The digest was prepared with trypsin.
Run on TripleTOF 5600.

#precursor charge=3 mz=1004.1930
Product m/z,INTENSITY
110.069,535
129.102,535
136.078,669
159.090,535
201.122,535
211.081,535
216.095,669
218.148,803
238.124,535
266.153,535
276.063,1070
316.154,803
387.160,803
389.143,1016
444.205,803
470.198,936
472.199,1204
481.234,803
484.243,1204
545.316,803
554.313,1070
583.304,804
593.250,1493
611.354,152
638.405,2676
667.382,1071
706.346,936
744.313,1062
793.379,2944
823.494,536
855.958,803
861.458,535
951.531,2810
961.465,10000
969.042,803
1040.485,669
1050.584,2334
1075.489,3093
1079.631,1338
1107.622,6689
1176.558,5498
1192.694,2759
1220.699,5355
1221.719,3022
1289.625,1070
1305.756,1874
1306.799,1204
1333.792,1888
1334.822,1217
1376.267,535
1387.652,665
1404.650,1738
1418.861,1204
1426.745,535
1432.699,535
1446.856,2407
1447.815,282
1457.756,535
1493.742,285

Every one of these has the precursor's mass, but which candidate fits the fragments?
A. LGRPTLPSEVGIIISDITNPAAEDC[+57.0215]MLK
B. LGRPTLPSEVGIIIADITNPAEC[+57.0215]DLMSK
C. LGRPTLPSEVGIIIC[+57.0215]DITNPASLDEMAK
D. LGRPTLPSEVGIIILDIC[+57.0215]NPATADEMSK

C
Matching the b and y ions to the spectrum gives 8 for A, 8 for B, 19 for C and 8 for D.

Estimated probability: 0.99
Peaks accounted for: 129.102 y(1)-H2O, 201.122 y(2)-NH3, 218.148 y(2), 276.063 int. C[+57.0215]D, 444.205 int. DITN, 481.234 y(9)^2, 484.243 int. PASLD, 545.316 b(11)-H2O^2, 554.313 b(11)^2, 583.304 int. PSEVGI, 593.250 y(5), 638.405 b(6), 706.346 y(6), 793.379 y(7), 861.458 b(16)^2, 951.531 b(9), 961.465 y(9), 1050.584 b(10), 1075.489 y(10), 1107.622 b(11), 1176.558 y(11), 1220.699 b(12), 1289.625 y(12), 1333.792 b(13), 1387.652 y(13)-NH3, 1404.650 y(13), 1446.856 b(14)